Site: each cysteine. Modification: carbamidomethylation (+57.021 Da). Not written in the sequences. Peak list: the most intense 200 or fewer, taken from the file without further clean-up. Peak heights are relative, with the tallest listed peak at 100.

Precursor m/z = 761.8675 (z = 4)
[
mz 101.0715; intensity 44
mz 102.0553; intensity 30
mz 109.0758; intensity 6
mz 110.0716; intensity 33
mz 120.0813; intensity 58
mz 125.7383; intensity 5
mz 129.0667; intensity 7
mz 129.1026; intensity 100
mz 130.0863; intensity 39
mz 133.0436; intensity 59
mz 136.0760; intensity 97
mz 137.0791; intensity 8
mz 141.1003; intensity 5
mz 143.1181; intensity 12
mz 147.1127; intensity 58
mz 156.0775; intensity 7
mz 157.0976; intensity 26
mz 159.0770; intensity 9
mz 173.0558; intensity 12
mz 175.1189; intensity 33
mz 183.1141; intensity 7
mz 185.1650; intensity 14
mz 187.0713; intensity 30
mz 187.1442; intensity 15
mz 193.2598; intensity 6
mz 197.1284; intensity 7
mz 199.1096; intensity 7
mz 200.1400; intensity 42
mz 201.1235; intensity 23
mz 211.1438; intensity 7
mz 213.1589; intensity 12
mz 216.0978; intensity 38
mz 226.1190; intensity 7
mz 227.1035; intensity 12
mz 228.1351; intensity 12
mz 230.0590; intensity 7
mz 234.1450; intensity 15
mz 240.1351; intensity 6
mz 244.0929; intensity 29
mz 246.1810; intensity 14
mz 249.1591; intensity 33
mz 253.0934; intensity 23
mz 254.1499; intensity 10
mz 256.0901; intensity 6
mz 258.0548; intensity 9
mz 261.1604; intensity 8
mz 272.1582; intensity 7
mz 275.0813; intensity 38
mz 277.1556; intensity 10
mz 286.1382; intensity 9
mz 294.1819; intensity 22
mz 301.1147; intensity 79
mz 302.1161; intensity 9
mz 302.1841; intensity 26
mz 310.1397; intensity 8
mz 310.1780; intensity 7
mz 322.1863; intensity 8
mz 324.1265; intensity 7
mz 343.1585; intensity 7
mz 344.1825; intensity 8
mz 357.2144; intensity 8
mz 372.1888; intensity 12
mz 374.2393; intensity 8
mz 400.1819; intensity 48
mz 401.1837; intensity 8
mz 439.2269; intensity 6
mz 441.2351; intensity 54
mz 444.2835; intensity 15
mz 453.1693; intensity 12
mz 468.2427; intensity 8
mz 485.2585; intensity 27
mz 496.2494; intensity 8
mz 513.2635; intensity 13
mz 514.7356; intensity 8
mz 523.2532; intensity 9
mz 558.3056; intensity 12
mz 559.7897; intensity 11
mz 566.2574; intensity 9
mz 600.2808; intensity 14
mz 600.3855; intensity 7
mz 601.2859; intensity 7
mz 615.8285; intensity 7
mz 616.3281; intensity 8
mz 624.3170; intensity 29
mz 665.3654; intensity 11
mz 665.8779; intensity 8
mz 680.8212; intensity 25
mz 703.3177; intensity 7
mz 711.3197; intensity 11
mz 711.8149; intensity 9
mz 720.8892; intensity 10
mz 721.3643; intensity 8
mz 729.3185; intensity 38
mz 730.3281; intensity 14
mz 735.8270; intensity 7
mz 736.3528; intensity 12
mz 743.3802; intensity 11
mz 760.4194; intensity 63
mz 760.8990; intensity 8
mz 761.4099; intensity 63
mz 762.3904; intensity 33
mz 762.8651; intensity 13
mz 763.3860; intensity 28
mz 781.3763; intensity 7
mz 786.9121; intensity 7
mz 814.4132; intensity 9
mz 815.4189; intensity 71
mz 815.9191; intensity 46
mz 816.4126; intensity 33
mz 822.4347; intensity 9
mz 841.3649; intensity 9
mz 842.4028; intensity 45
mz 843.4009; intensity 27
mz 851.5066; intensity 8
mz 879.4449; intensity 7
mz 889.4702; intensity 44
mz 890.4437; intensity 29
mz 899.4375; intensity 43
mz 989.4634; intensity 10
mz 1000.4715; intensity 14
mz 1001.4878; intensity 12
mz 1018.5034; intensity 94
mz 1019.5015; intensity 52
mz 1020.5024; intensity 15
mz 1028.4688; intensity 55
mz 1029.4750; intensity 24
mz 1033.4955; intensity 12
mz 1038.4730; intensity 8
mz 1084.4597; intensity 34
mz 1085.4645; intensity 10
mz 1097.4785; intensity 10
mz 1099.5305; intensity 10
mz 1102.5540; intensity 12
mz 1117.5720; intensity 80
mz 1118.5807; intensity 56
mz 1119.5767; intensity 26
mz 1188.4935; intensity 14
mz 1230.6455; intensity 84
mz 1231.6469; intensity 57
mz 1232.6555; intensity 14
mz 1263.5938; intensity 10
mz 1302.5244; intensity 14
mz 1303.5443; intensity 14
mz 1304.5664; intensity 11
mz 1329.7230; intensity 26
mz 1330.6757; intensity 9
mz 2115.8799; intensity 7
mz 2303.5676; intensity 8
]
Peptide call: YLAHDELGECNIGDQVLVEECRPLSK (prob. 0.99)
Modifications: only the fixed ones
Calculated monoisotopic mass: 3043.4379 Da
Intensity explained: 65%
Bond coverage: 20 of 25
Species: Phaeodactylum tricornutum
Precursor neutral mass: 3043.441 Da
Labelled peaks: [(101.0715, "imm(Q)"), (102.0553, "imm(E)"), (110.0716, "imm(H)"), (129.1026, "y1-H2O"), (130.0863, "y1-NH3"), (133.0436, "imm(C(cam))"), (136.0760, "imm(Y)"), (137.0791, "imm(Y) 13C"), (147.1127, "y1"), (159.0770, "int(GE-CO)"), (173.0558, "int(GD)"), (183.1141, "int(LS-H2O)"), (185.1650, "int(VL-CO)"), (187.0713, "int(GE)"), (200.1400, "int(NI-CO)"), (201.1235, "int(LS)"), (211.1438, "int(PL)"), (213.1589, "int(VL)"), (216.0978, "int(DQ-CO)"), (228.1351, "int(NI)"), (234.1450, "y2"), (244.0929, "int(DQ)"), (249.1591, "a2"), (253.0934, "int(HD)"), (275.0813, "int(CN)"), (277.1556, "b2"), (286.1382, "int(IGD)"), (301.1147, "int(GDQ)"), (302.1161, "int(GDQ) 13C"), (322.1863, "int(LAH)"), (400.1819, "int(NIGD)"), (401.1837, "int(NIGD) 13C"), (444.2835, "y4"), (485.2585, "b4"), (514.7356, "b9++"), (600.2808, "b5"), (600.3855, "y5"), (601.2859, "b5 13C"), (615.8285, "y10++"), (616.3281, "y10++ 13C"), (665.3654, "y11++"), (711.3197, "b6-H2O"), (720.8892, "y12-NH3++"), (729.3185, "b6"), (730.3281, "b6 13C"), (743.3802, "y6-NH3"), (786.9121, "y13++"), (814.4132, "a7"), (815.4189, "y14++"), (815.9191, "y14++ 13C"), (842.4028, "b7"), (843.4009, "b7 13C"), (889.4702, "y7"), (899.4375, "b8"), (1000.4715, "a9"), (1001.4878, "y8-NH3"), (1018.5034, "y8"), (1019.5015, "y8 13C"), (1020.5024, "y8 13C2"), (1028.4688, "b9"), (1029.4750, "b9 13C"), (1117.5720, "y9"), (1118.5807, "y9 13C"), (1119.5767, "y9 13C2"), (1188.4935, "b10"), (1230.6455, "y10"), (1231.6469, "y10 13C"), (1232.6555, "y10 13C2"), (1302.5244, "b11"), (1329.7230, "y11")]

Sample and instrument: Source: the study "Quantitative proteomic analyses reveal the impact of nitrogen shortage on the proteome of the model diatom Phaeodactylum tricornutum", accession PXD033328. Sample organism: Phaeodactylum tricornutum. Conditions of this sample: strain: Pt1 CCMP2561; material: cells; time: 7 days. The proteins were cleaved with trypsin. Note that the data were acquired on Q Exactive HF with HCD fragmentation.